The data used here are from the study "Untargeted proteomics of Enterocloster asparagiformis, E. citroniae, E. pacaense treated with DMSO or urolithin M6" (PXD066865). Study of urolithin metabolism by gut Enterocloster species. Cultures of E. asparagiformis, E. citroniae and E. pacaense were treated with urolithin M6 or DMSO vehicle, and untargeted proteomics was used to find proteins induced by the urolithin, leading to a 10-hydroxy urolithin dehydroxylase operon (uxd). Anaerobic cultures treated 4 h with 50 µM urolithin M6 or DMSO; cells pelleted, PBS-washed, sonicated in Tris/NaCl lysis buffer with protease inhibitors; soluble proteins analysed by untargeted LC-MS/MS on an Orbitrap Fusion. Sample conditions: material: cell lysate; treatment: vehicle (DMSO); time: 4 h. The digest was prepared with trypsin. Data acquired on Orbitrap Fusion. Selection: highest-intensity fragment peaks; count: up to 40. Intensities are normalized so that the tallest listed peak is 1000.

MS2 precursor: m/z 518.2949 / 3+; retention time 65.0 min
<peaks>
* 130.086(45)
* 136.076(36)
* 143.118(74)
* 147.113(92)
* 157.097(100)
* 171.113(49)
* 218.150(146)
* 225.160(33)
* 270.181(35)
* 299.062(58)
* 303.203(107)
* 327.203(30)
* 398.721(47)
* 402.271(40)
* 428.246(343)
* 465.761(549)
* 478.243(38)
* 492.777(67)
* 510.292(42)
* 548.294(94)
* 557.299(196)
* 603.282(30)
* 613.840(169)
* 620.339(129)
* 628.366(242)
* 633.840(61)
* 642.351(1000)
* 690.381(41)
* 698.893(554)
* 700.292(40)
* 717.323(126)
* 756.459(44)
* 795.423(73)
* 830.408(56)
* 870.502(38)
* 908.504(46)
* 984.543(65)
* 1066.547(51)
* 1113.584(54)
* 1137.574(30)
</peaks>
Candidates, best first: {"GVIGIENNKPEAIAK": "very high, 99%"}
PTMs: none | Formula: C68H117N19O22 | Theoretical neutral mass: 1551.8621 Da | Mass error: +0.5 ppm | Explained intensity: 64% | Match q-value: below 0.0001 | Observed mass: 1551.863 Da | Stretches of unproven order: G1-V2, P10-E11, A12-I13
Peak labels:
147.11  y1
218.15  y2
402.27  y4
628.37  y6
756.46  y7
870.50  y8
984.54  y9
492.78  y9(2+)
1113.58  y10
557.30  y10(2+)
613.84  y11(2+)
642.35  y12(2+)
698.89  y13(2+)
157.10  b2
270.18  b3
327.20  b4
130.09  y1-NH3
548.29  y10-H2O(2+)
633.84  y12-NH3(2+)
690.38  y13-NH3(2+)
143.12  IG-CO internal
171.11  IG internal